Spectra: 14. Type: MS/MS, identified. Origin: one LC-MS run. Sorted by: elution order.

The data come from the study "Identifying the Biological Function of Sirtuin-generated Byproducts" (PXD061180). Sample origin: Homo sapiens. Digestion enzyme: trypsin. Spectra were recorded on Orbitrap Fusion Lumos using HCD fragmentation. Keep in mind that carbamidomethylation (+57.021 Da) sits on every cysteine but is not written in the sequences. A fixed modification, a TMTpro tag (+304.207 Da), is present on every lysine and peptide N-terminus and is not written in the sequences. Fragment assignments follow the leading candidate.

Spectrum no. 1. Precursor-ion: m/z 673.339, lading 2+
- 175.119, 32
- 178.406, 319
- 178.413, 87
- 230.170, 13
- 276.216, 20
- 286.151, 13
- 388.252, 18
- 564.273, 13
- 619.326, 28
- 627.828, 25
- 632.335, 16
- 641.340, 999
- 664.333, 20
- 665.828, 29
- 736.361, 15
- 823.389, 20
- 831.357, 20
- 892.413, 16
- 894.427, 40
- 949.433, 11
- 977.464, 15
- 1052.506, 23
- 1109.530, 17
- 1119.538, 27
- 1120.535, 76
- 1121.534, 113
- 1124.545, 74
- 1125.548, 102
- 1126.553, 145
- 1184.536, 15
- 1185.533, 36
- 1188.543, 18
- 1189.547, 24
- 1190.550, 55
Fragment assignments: y1 175.12, y5 564.27, y7 736.36, y8 823.39, y9 894.43, y2-NH3 286.15, precursor-CH4SO(2+) 641.34, precursor-H2O(2+) 664.33
First choice: M[Oxidation]ASATSSSQR (0.90)
Modifications: oxidation on M1; Bonds covered: 5 of 9; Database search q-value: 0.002

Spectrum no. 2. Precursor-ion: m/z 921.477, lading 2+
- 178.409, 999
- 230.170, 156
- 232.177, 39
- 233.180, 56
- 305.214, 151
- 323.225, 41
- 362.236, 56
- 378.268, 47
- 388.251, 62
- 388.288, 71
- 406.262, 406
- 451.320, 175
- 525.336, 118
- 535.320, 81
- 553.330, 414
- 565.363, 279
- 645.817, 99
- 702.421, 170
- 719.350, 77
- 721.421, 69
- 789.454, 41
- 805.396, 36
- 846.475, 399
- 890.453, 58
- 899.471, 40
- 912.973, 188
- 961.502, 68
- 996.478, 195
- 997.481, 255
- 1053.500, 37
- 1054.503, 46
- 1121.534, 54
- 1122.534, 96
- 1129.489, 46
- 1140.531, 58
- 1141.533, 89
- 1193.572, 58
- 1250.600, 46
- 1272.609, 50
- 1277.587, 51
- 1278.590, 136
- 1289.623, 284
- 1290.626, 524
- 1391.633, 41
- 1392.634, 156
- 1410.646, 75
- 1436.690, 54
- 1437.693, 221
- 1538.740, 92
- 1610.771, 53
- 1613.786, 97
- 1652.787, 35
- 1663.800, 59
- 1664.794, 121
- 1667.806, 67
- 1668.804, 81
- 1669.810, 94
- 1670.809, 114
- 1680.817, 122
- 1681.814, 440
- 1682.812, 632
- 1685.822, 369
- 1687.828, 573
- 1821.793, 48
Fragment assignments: y1 451.32, y2 565.36, y3 702.42, y4 789.45, y5 846.48, y6 961.50, y7 1121.53, y9 1289.62, y10 1436.69, b1 406.26, b2 553.33, b4 721.42, b6 996.48, b7 1053.50, b8 1140.53, b9 1277.59, b10 1391.63, b2-H2O 535.32, a1 378.27, a2 525.34, cleaved tag 305.21, b7 iso1 1054.50
First choice: TFPACDGSHNK (0.99)
Modifications: only the fixed ones; Bonds covered: 9 of 10; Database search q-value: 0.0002

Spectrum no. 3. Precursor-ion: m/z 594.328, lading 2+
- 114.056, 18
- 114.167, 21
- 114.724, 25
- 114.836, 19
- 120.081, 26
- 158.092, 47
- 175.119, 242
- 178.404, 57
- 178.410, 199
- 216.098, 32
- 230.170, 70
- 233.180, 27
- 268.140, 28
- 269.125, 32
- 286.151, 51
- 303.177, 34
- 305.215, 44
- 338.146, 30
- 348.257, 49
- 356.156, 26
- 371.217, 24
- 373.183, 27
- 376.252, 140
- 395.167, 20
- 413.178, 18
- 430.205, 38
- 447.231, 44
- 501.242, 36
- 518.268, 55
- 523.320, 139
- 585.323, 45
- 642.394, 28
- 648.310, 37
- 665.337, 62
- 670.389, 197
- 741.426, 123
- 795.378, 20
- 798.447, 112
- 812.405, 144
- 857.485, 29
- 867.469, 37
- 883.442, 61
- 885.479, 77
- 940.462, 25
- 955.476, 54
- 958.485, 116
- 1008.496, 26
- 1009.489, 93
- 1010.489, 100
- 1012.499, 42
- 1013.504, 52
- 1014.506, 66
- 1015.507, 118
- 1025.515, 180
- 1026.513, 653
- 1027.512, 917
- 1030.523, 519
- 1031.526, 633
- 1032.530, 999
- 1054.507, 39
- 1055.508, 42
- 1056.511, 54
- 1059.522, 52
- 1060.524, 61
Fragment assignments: y1 175.12, y2 303.18, y4 447.23, y5 518.27, y6 665.34, y7 812.41, b1 376.25, b2 523.32, b3 670.39, b4 741.43, b5 798.45, b6 885.48, y1-NH3 158.09, y2-NH3 286.15, y3-NH3 373.18, y4-NH3 430.21, y5-NH3 501.24, y6-NH3 648.31, y7-NH3 795.38, b6-H2O 867.47, a1 348.26, a3 642.39, a6 857.49, precursor-H2O(2+) 585.32, internal-AGS 216.10, immonium F 120.08, cleaved tag 305.22
First choice: AFFAGSQR (0.99)
Modifications: only the fixed ones; Bonds covered: 7 of 7; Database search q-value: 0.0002

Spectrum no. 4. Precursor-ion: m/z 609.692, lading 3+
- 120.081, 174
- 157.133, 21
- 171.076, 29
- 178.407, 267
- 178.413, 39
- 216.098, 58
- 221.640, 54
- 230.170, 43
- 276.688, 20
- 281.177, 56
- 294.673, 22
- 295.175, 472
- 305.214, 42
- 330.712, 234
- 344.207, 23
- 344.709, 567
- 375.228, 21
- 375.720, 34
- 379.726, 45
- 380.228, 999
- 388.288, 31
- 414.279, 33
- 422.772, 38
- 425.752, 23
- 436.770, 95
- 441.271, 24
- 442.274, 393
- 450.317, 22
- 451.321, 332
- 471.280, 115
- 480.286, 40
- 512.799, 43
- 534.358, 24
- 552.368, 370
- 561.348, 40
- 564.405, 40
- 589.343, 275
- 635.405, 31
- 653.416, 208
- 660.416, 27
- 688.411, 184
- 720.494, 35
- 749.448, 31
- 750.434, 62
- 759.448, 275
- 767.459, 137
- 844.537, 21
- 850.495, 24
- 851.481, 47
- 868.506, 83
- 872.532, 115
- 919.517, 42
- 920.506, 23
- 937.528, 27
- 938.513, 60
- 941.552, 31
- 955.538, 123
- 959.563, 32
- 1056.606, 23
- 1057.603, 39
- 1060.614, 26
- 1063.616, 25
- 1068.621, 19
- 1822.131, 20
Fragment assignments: y1 451.32, y2 552.37, y2(2+) 276.69, y3 653.42, y4 767.46, y5 868.51, y6 955.54, y7 1068.62, b1 442.27, b1(2+) 221.64, b2 589.34, b2(2+) 295.18, b3 688.41, b3(2+) 344.71, b4 759.45, b4(2+) 380.23, b5 872.53, b5(2+) 436.77, b6 959.56, b6(2+) 480.29, b7 1060.61, y2-H2O 534.36, y3-H2O 635.41, y4-H2O 749.45, y4-NH3 750.43, y4-H2O(2+) 375.23, y4-NH3(2+) 375.72, y5-H2O 850.50, y5-NH3 851.48, y5-H2O(2+) 425.75, y6-H2O 937.53, y6-NH3 938.51, b6-H2O 941.55, b6-H2O(2+) 471.28, a1 414.28, a2 561.35, a3 660.42, a5 844.54, internal-TN 216.10, immonium F 120.08, cleaved tag 305.21
First choice: HFVALSTNTTK (0.99)
Modifications: only the fixed ones; Bonds covered: 10 of 10; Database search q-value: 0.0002

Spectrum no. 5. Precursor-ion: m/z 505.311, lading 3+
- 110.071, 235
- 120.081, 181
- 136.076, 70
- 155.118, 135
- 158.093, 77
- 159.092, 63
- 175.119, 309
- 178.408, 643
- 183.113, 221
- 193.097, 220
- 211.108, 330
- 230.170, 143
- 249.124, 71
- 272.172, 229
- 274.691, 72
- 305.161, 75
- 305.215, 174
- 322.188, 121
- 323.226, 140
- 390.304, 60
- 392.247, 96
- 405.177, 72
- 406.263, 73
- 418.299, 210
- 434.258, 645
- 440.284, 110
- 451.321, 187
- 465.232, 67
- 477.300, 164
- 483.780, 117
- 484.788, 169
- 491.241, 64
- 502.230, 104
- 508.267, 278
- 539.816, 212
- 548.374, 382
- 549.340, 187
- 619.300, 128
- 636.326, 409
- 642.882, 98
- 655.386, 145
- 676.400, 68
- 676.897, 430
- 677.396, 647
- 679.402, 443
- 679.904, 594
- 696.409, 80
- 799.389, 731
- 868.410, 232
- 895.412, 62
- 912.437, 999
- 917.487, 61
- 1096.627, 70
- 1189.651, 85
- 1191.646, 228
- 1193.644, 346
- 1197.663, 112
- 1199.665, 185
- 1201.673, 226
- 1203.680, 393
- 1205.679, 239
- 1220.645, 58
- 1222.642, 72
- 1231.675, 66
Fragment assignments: y1 451.32, y2 548.37, y2(2+) 274.69, y6 1096.63, b1 418.30, b2 549.34, b3 696.41, b5(2+) 483.78, a1 390.30, immonium F 120.08, cleaved tag 305.22
First choice: IMFNRPK (0.90)
Modifications: only the fixed ones; Bonds covered: 5 of 6; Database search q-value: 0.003

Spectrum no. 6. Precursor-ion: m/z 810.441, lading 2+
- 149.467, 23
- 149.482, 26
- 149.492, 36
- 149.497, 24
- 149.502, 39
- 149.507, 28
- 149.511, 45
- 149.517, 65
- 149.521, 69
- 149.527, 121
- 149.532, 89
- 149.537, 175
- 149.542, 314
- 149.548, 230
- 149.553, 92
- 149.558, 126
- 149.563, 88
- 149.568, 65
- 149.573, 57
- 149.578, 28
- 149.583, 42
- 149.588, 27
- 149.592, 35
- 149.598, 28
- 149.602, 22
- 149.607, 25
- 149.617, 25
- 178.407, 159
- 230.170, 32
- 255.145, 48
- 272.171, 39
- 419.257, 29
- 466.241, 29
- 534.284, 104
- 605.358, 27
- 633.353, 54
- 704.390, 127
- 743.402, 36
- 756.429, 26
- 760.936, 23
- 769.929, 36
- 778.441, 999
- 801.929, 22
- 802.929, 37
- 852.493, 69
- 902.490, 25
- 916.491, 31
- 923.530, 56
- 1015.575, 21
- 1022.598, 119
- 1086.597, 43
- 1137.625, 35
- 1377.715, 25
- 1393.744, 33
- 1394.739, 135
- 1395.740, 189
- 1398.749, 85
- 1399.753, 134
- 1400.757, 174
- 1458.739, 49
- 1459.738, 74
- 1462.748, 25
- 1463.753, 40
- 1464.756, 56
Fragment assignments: y2 272.17, y8 916.49, y10 1086.60, b1 419.26, b2 534.28, b3 633.35, b4 704.39, b6 902.49, b7 1015.58, y2-NH3 255.15, y8-CH4SO 852.49, y9-CH4SO 923.53, y10-CH4SO 1022.60, y11-CH4SO 1137.63, a3 605.36, precursor-CH4SO(2+) 778.44, precursor-NH3(2+) 801.93
First choice: NDVAPTLM[Oxidation]SVPR (0.90)
Modifications: oxidation on M8; Bonds covered: 7 of 11; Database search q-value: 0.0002

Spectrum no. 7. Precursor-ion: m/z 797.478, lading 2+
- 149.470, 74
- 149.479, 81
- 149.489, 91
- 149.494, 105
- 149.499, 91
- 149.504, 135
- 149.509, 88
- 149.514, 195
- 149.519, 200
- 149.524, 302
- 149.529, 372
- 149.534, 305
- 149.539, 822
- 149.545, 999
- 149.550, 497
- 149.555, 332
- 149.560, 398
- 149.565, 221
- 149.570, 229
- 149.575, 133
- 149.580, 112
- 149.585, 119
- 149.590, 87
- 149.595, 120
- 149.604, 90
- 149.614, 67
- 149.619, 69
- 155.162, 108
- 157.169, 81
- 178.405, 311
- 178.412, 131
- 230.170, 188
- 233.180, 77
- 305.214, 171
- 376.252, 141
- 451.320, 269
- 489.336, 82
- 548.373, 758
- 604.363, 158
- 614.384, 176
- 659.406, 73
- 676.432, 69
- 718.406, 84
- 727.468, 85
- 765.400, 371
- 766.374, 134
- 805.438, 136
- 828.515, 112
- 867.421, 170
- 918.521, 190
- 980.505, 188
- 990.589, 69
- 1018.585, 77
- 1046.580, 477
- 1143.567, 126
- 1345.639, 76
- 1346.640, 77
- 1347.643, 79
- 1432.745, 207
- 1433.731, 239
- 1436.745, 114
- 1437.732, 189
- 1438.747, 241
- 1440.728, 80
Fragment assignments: y1 451.32, y2 548.37, y3 676.43, y6 990.59, b1 376.25, b2 489.34, b3 604.36, b4 718.41, b5 805.44, b6 918.52, b7 1046.58, y3-NH3 659.41, a7 1018.59, cleaved tag 305.21
First choice: ALDNSLQPK (0.99)
Modifications: only the fixed ones; Bonds covered: 8 of 8; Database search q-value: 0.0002

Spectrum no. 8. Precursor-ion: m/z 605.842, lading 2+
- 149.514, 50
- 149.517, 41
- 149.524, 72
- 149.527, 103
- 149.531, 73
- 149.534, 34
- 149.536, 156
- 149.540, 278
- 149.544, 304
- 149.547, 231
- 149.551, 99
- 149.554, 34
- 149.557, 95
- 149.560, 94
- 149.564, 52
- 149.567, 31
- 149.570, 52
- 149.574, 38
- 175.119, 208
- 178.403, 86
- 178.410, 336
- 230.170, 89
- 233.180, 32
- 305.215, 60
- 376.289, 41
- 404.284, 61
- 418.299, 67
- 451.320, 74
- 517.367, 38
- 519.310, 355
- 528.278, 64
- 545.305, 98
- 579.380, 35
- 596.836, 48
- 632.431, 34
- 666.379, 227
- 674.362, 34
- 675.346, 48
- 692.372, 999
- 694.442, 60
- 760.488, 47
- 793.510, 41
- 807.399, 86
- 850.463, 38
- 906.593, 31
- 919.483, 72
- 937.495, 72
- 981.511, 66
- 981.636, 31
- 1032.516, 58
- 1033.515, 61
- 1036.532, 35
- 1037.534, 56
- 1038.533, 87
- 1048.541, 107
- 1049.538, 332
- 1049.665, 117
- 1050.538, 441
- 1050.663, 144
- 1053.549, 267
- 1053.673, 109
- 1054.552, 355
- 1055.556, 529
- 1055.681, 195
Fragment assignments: y1 175.12, y5 545.31, y6 692.37, y7 807.40, b1 404.28, b2 519.31, b3 666.38, b5 850.46, b6 937.50, y5-NH3 528.28, y6-H2O 674.36, y6-NH3 675.35, b6-H2O 919.48, a1 376.29, precursor-H2O(2+) 596.84, cleaved tag 305.22
First choice: VDFPSSVR (0.99)
Modifications: only the fixed ones; Bonds covered: 6 of 7; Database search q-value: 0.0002

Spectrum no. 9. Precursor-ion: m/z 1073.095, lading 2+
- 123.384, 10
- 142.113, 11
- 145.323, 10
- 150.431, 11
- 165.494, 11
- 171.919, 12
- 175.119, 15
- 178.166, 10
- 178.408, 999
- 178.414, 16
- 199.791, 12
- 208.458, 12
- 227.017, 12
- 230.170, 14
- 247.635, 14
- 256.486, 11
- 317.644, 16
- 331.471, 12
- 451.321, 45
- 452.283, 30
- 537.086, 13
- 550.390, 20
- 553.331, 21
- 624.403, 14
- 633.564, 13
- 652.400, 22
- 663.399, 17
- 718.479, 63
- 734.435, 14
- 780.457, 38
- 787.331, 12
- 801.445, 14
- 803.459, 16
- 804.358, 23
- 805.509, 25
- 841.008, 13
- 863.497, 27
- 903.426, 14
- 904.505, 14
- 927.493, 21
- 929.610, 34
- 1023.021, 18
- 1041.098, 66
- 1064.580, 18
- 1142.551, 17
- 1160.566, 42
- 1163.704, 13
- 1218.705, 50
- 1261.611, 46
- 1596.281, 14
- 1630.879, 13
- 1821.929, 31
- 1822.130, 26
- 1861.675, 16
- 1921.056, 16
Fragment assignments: y1 451.32, y2 550.39, y4 718.48, y5 805.51, y9 1218.71, b1 452.28, b2 553.33, b3 652.40, b4 780.46, b5 927.49, b5-CH4SO 863.50, b13-CH4SO 1630.88, a3 624.40, precursor-CH4SO(2+) 1041.10, precursor-NH3(2+) 1064.58
First choice: FTVQM[Oxidation]PTSQSPAVK (0.99)
Modifications: oxidation on M5; Bonds covered: 9 of 13; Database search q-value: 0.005

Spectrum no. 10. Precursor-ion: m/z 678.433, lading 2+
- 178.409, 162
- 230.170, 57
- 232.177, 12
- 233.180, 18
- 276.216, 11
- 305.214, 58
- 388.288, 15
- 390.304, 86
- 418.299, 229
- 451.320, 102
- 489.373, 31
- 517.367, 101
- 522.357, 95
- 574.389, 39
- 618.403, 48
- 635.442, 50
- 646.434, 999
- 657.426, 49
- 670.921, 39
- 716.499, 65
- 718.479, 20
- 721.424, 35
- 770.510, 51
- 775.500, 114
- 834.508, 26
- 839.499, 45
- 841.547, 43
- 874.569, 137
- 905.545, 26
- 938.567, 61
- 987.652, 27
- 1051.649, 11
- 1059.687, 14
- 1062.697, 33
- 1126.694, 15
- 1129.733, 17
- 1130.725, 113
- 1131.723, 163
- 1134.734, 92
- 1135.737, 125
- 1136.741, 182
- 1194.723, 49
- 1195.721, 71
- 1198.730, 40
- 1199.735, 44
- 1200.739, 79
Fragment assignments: y1 451.32, y2 522.36, y3 635.44, y5 839.50, y6 938.57, b1 418.30, b2 517.37, b3 574.39, b4 721.42, b5 834.51, b6 905.55, y4-CH4SO 718.48, y5-CH4SO 775.50, y6-CH4SO 874.57, b4-CH4SO 657.43, b5-CH4SO 770.51, b6-CH4SO 841.55, a1 390.30, a2 489.37, precursor-CH4SO(2+) 646.43, cleaved tag 305.21
First choice: IVGM[Oxidation]IAK (0.99)
Modifications: oxidation on M4; Bonds covered: 6 of 6; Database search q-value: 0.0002

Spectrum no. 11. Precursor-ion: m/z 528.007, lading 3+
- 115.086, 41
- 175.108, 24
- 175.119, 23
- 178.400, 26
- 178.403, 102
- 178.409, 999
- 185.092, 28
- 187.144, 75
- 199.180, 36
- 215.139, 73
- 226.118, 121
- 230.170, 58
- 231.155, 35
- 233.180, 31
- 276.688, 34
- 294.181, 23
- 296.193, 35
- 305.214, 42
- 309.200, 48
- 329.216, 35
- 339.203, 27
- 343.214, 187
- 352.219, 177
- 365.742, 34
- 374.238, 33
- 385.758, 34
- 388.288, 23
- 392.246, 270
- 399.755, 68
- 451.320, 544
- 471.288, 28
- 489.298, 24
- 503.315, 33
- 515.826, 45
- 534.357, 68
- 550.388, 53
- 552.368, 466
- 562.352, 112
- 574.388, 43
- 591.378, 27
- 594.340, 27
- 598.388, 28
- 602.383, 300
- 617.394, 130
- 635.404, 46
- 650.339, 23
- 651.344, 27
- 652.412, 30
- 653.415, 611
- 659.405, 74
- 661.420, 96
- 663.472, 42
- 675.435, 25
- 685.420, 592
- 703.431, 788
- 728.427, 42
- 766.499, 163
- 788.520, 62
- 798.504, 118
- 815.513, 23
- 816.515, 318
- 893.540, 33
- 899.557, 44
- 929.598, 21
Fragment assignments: y1 451.32, y2 552.37, y2(2+) 276.69, y3 653.42, y4 766.50, b1 392.25, b2 489.30, b3 602.38, b4 703.43, b5 816.52, b6 929.60, y2-H2O 534.36, y3-H2O 635.40, b2-H2O 471.29, b4-H2O 685.42, b5-H2O 798.50, a3 574.39, a4 675.44, a5 788.52, internal-IT-CO 187.14, internal-IT 215.14, cleaved tag 305.21
First choice: SPITIITTK (0.99)
Modifications: only the fixed ones; Bonds covered: 8 of 8; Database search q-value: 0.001

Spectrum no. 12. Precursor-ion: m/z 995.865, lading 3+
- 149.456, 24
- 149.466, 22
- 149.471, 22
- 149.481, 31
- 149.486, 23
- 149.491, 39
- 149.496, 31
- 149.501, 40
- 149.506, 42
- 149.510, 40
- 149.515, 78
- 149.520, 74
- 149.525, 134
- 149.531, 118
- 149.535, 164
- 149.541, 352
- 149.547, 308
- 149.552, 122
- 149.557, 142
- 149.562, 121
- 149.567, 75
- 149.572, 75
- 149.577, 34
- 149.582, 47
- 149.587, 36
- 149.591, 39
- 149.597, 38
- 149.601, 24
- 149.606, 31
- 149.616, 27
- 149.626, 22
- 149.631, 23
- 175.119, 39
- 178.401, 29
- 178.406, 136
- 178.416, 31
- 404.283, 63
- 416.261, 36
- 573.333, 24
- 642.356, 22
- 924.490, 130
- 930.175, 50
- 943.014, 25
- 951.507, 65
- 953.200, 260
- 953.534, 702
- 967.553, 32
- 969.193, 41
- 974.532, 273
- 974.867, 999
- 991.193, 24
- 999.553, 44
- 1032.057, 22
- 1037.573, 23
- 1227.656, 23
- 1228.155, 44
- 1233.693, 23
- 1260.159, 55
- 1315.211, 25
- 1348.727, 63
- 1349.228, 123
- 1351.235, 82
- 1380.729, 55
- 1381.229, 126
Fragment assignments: y1 175.12, y4 416.26, y6 642.36, y9 924.49, y10 1037.57, b1 404.28, b7(2+) 573.33, y12-CH4SO 1233.69, precursor-CH4SO(3+) 974.53
First choice: VQQELSRPGM[Oxidation]LEM[Oxidation]LLPGQPEAVAR (0.90)
Modifications: oxidation on M10 and oxidation on M13; Bonds covered: 7 of 23; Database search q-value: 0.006

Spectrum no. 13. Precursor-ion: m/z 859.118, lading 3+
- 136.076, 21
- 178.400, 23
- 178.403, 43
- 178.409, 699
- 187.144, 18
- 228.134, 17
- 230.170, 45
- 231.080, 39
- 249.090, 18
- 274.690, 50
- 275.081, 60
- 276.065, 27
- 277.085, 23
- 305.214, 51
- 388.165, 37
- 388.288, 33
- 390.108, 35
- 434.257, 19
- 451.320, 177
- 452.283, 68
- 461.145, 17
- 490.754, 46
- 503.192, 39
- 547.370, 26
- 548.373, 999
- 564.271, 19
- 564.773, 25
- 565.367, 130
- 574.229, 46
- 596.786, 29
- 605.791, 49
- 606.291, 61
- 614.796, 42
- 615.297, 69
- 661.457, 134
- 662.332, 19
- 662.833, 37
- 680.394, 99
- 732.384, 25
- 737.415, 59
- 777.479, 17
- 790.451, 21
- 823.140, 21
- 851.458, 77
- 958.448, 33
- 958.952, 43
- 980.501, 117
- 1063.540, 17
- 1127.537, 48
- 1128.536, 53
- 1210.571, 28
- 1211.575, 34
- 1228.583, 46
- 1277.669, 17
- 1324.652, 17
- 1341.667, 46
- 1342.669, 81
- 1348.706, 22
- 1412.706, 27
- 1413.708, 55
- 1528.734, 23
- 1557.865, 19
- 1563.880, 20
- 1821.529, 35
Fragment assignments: y1 451.32, y2 548.37, y2(2+) 274.69, y3 661.46, b1 452.28, b2 565.37, b3 680.39, b4 737.42, b5 851.46, b6 980.50, b7 1127.54, b8 1228.58, b9 1341.67, b10 1412.71, b7-CH4SO 1063.54, b8-H2O 1210.57, b9-CH4SO 1277.67, b9-NH3 1324.65, b10-CH4SO 1348.71, internal-NL 228.13, internal-M[Oxidation]T-H2O 231.08, internal-M[Oxidation]T 249.09, internal-CN 275.08, internal-DC 276.07, internal-EM[Oxidation] 277.09, internal-CNL 388.17, internal-DCN 390.11, internal-ADCN 461.15, internal-DCNL 503.19, cleaved tag 305.21, b7 iso1 1128.54, b8-H2O iso1 1211.58
First choice: FLDGNEM[Oxidation]TLADCNLLPK (0.99)
Modifications: oxidation on M7; Bonds covered: 13 of 16; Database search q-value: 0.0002

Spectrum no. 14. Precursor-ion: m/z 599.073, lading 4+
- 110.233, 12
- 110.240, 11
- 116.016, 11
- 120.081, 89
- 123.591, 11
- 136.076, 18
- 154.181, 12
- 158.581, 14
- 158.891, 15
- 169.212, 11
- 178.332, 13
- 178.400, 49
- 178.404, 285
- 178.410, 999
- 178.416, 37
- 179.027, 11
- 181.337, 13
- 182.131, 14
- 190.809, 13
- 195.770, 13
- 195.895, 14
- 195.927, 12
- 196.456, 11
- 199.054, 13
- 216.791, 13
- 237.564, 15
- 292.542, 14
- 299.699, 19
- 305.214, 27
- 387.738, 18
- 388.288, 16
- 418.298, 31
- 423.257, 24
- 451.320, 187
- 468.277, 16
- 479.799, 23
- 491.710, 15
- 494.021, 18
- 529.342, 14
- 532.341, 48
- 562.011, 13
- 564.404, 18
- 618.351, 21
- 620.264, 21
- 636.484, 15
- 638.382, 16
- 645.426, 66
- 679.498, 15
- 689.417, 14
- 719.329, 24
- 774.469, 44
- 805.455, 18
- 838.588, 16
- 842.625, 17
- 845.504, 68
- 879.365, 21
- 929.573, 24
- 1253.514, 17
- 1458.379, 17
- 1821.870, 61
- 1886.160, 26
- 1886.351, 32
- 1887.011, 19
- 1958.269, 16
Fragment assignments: y1 451.32, y2(2+) 299.70, b1 418.30, b2 532.34, b3 645.43, b4 774.47, b5 845.50, immonium F 120.08, immonium Y 136.08, cleaved tag 305.21
First choice: LNLEAINYMAADGDFK (0.90)
Modifications: only the fixed ones; Bonds covered: 7 of 15; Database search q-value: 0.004